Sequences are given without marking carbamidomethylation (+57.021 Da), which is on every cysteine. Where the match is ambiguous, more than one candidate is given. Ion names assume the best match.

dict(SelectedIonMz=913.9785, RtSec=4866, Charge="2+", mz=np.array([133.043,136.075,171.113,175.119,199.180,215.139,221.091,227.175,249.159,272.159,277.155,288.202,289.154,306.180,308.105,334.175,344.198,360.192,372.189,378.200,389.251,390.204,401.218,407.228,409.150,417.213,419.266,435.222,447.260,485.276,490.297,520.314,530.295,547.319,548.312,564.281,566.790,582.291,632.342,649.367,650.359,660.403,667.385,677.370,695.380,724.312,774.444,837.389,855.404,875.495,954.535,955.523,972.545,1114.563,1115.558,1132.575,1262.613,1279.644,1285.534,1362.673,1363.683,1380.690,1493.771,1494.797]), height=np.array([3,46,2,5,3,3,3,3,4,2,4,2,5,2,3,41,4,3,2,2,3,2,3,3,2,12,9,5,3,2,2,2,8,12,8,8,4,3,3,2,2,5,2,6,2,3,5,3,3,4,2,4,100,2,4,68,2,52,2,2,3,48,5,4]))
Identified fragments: 133.043 (imm(C(cam))); 136.075 (imm(Y)); 171.113 (b2); 175.119 (y1); 215.139 (int LT); 221.091 (int GY); 249.159 (int YL-CO); 272.159 (int LGT); 277.155 (int YL); 288.202 (y2); 306.180 (a3); 308.105 (int FC); 334.175 (b3); 360.192 (int YLT-H2O); 378.200 (int YLT); 389.251 (y3); 409.150 (int TFC); 419.266 (a4); 435.222 (int GYLT); 447.260 (b4); 490.297 (y4); 520.314 (a5); 530.295 (b5-H2O); 547.319 (y5); 548.312 (b5); 566.790 (y10++); 660.403 (y6); 677.370 (b6-H2O); 695.380 (b6); 774.444 (y7); 837.389 (b7-H2O); 855.404 (b7); 875.495 (y8); 954.535 (y9-H2O); 955.523 (y9-NH3); 972.545 (y9); 1114.563 (y10-H2O); 1115.558 (y10-NH3); 1132.575 (y10); 1262.613 (b11-H2O); 1279.644 (y11); 1362.673 (y12-H2O); 1363.683 (y12-H2O isotope); 1380.690 (y12); 1493.771 (y13)
Candidates:
  LGYLTFCPTNLGTTIR (prob. 0.99)
Formula: C82H131N21O24S | Precursor mass error: +1.5 ppm | Share of listed intensity explained: 88% | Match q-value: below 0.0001 | Observed mass: 1825.942 Da | Residues the ladder does not order: L1-G2

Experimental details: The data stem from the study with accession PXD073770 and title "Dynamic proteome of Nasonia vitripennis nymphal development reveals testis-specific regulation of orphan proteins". The sample material stems from Nasonia vitripennis. Digested with trypsin. Measured on Q Exactive HF.